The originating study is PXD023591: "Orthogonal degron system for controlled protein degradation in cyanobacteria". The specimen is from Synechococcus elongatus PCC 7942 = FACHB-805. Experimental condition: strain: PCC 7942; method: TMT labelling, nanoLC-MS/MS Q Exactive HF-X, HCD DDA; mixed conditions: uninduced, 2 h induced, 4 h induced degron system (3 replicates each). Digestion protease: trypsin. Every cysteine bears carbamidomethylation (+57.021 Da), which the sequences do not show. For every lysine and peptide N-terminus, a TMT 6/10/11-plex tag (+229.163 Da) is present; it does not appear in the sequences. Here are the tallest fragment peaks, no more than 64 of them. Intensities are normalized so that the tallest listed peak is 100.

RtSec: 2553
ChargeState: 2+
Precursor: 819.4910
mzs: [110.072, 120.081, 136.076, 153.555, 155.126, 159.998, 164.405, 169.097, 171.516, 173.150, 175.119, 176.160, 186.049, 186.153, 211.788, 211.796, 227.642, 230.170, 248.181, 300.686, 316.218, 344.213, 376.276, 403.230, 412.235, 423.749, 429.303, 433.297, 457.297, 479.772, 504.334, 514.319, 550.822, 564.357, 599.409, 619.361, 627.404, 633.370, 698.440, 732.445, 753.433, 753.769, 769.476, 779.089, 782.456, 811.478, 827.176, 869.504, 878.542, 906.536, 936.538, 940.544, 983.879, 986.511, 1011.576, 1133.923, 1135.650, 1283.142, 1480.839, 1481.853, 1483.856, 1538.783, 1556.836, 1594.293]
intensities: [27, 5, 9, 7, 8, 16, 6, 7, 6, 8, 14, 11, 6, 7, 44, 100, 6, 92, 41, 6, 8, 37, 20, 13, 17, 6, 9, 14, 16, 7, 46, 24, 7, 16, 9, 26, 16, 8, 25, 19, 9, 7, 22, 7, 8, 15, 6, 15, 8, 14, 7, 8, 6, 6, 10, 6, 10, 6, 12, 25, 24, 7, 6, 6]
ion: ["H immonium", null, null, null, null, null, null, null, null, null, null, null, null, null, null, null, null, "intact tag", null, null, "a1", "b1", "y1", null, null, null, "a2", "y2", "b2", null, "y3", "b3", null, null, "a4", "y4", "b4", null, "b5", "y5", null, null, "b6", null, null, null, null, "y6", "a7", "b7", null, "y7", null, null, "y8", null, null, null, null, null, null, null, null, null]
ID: NIGIAAHIDAGK, probability 99%
Mods: only the fixed ones
Backbone bonds with an ion: 11 of 11
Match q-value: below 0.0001
Organism: Synechococcus elongatus
Measured neutral mass: 1636.967 Da